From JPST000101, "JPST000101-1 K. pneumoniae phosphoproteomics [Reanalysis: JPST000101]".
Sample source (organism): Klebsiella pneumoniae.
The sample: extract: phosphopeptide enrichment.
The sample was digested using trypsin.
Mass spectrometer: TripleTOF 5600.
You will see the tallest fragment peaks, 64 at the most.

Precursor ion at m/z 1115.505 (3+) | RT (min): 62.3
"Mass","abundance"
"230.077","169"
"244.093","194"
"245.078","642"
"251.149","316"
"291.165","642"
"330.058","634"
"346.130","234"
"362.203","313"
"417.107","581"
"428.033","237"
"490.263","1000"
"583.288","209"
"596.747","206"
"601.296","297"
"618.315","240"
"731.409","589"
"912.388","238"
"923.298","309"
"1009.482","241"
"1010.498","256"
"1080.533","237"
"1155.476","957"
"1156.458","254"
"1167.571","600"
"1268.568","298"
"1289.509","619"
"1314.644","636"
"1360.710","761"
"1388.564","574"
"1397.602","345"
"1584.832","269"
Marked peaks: y3 +SGK 291.165; y4 +A 362.203; y6 +GA 490.263; y7 +Q 618.315; y8 +L 731.409; y10 +DY 1009.482; y11 +A 1080.533; y12 +S 1167.571; y13 +F 1314.644; b2 +LH 251.149; b8 912.388; b10 +QD 1155.476; b11 +I 1268.568; b12 +E 1397.602; y7-NH3 601.296; internal DN 230.077; internal DQ 244.093
Leading candidate: LHGTC[+57.0215]IDDQDIEIDNYQFSADYLQGAASGK 0.90
Mods: carbamidomethylation on C5
Elemental formula: C143H214N38O53S
Theoretical neutral mass: 3343.4939 Da
Matched intensity: 56%
Backbone bonds with an ion: 14 of 29
Protein: NADPH-dependent 7-cyano-7-deazaguanine reductase (queF, A6TD67)
Position in protein: 145-174
Protein's organism: Klebsiella pneumoniae
Precursor neutral mass: 3343.493 Da